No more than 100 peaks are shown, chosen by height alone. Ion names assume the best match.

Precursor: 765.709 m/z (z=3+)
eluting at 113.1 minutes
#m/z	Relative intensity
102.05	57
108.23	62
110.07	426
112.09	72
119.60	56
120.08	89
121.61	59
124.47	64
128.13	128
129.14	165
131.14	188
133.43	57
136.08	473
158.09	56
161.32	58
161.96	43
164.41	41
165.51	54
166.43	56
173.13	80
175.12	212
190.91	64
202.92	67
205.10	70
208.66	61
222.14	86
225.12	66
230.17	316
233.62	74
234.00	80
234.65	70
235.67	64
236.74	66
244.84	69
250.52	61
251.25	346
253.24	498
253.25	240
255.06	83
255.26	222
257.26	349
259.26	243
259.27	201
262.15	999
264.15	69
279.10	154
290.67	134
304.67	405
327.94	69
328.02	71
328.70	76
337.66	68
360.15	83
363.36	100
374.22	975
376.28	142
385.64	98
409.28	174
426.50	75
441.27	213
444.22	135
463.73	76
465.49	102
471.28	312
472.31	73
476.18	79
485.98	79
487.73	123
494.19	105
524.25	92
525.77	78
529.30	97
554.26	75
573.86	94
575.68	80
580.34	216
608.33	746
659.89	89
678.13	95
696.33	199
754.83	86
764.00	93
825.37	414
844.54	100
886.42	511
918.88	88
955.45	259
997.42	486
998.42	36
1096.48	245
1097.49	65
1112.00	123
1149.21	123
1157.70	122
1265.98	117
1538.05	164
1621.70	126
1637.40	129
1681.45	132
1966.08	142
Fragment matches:
175.12	y1
262.15	y2
696.33	y6
825.37	y7
997.42	y9
1096.48	y10
374.22	b2
471.28	b3
608.33	b4
304.67	b4++
886.42	b6
158.09	y1-NH3
360.15	y3-NH3
955.45	b7-H2O
580.34	a4
279.10	internal YD
102.05	imm E
110.07	imm H
112.09	imm R-NH3
136.08	imm Y
230.17	tag ion
128.13	reporter
129.14	reporter
131.14	reporter
998.42	y9 isotope
1097.49	y10 isotope
Leading candidate: (tmt)-GSPHYDSLLVGDEGYVDSR
Match probability: 0.99
Share of listed intensity explained: 50%; Cleavages seen: 10 of 18; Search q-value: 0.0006; From protein: CD109 antigen (MGAL_10B009140, A0A8B6GYA0); Observed mass: 2294.105 Da; Order taken from the database: G1-S2, Y5-D6, S7-L9, G11-D12, G14-D17

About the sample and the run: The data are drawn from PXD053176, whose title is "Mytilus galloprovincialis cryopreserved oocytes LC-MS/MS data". Species: Mytilus galloprovincialis. Sample details: material: oocytes; multiplexed conditions: seawater control, DMSO 1.5 M, ethylene glycol 1.5 M, each cryoprotectant with flash freezing or monitored slow freezing; fraction: 2. The enzyme used for digestion was trypsin. Instrument used: LTQ Orbitrap Elite.